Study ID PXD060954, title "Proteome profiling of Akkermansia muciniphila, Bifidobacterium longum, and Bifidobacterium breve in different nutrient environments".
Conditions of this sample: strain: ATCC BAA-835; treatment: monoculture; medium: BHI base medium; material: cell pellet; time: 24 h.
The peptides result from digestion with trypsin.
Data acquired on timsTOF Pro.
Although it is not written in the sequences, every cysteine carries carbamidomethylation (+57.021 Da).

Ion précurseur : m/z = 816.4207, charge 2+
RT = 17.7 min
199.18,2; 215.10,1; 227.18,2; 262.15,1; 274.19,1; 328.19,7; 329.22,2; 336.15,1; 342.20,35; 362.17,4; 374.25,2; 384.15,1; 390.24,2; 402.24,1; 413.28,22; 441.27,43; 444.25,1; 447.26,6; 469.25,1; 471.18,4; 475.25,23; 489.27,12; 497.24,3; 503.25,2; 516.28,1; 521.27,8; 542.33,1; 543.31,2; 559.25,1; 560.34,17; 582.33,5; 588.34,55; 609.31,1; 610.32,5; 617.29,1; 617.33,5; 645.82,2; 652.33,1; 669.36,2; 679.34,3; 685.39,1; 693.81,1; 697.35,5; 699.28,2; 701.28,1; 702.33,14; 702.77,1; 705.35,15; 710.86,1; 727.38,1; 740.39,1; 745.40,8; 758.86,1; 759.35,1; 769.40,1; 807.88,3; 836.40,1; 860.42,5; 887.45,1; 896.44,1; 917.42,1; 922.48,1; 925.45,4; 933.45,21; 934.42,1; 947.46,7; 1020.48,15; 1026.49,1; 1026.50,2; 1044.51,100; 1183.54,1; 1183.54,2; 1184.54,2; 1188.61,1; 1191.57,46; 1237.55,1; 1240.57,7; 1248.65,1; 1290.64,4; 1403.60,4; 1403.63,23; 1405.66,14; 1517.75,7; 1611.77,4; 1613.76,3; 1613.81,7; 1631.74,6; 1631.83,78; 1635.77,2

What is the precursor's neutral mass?
By the relation M = (m/z − 1.00728) × 2, M is 1630.827 Da.

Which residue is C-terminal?
Arginine, symbol R.

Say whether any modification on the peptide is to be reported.
The answer is no.

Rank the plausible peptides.
IIDVFPSDQQSQVR (almost certain, 99%)

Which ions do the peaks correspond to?
199.18,a2
215.10,int DV
227.18,b2
274.19,y2
328.19,int IDV
342.20,b3
362.17,int DVF
402.24,y3
413.28,a4
441.27,b4
475.25,int IDVF
489.27,y4
560.34,a5
588.34,b5
617.33,y5
645.82,y11++
685.39,b6
727.38,y6-H2O
745.40,y6
860.42,y7
887.45,b8
947.46,y8
1026.50,y9-H2O
1044.51,y9
1191.57,y10
1290.64,y11
1405.66,y12
1631.83,prec
Another precursor seems to contribute: ILYGYSPMPSPYNK, charge 2, m/z 815.40; its peaks: b3 390.24, b4 447.26, y4 521.27, b5 610.32, b6 697.35, y6 705.35, y7 836.40, b8 925.45, y8 933.45, y9 1020.48, y10 1183.54, y11 1240.57, y12 1403.63